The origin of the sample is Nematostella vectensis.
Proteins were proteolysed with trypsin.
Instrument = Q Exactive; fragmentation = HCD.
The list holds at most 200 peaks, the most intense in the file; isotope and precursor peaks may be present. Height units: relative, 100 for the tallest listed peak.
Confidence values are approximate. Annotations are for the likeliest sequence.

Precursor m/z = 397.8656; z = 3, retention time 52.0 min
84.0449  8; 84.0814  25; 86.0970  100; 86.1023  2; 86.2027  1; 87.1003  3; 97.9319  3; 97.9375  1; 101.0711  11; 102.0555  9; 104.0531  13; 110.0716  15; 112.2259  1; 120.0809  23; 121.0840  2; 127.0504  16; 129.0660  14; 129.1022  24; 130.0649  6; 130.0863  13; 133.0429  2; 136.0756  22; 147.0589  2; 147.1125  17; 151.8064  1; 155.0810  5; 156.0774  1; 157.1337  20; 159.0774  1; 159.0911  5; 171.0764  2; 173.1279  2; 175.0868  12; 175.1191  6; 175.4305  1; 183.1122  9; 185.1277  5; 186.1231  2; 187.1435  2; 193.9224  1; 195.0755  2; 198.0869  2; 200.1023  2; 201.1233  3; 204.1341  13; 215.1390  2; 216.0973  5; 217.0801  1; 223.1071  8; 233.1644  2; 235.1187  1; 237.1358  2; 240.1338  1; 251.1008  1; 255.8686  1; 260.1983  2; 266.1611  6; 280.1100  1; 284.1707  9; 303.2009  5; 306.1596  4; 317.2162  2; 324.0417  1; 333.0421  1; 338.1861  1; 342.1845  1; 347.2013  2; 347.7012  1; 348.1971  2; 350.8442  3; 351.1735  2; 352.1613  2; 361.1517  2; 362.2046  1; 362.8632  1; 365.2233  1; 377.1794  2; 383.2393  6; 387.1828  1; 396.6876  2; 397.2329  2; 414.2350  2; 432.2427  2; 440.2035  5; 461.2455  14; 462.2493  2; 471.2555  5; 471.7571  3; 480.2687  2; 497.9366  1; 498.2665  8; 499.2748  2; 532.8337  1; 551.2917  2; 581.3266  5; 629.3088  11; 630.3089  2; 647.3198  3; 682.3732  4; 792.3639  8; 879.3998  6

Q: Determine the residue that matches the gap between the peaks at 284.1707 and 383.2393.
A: Difference 99.0686, in line with valine (V) (residue mass 99.0684).

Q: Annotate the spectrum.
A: 147.11 = y1 | 284.17 = y2 | 383.24 = y3 | 498.27 = y4 | 629.31 = y5 | 792.36 = y6 | 879.40 = y7 | 440.20 = y7^2+ | 185.13 = b2 | 129.10 = y1-H2O | 130.09 = y1-NH3 | 266.16 = y2-H2O | 157.13 = a2 | 101.07 = int AG-CO | 129.07 = int AG | 159.08 = int AS | 198.09 = int GAS-H2O | 200.10 = int AGA | 216.10 = int GAS | 223.11 = int SY-CO | 237.14 = int VH | 251.10 = int SY | 352.16 = int DVH | 84.08 = imm. K-NH3 | 86.10 = imm. L/I | 104.05 = imm. M | 110.07 = imm. H | 136.08 = imm. Y | 87.10 = imm. L/I M+1 | 499.27 = y4 M+1 | 630.31 = y5 M+1

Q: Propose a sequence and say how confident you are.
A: LAGASYMDVHK
Confidence in the match: confident, 99%
Next best: none in contention

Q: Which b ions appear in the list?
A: b2.

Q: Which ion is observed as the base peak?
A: The ion at m/z 86.0970 is imm. L/I, corresponding to the immonium ion of leucine or isoleucine.

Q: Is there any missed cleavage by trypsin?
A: Missed cleavages: none.